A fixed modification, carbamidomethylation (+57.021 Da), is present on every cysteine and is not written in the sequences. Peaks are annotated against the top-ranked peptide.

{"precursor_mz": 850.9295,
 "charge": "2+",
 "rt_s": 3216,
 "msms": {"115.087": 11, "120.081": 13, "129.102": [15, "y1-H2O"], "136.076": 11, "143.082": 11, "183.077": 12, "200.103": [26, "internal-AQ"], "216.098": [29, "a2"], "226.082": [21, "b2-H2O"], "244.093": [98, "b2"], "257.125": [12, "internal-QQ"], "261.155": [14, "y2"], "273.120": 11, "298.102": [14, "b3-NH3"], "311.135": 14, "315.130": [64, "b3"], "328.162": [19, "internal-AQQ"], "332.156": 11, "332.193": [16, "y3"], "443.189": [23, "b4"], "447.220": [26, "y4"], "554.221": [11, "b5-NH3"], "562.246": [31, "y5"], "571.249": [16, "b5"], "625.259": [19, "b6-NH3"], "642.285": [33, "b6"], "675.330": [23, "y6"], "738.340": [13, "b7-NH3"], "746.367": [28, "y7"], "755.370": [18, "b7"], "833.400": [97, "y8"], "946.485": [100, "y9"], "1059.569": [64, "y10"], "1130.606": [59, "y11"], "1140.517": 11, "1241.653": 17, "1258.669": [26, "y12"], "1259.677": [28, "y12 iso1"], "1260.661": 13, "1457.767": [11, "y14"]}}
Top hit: NEAQQAIISALDDANK [99%]
Modifications: none; Error: +4.0 ppm; Explained intensity: 88%; Protein: Outer dynein arm-docking complex subunit 4 (ODAD4, Q96NG3); Location: 473-488; Measured neutral mass: 1699.844 Da

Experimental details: Sample from Homo sapiens. Fragmentation | HCD.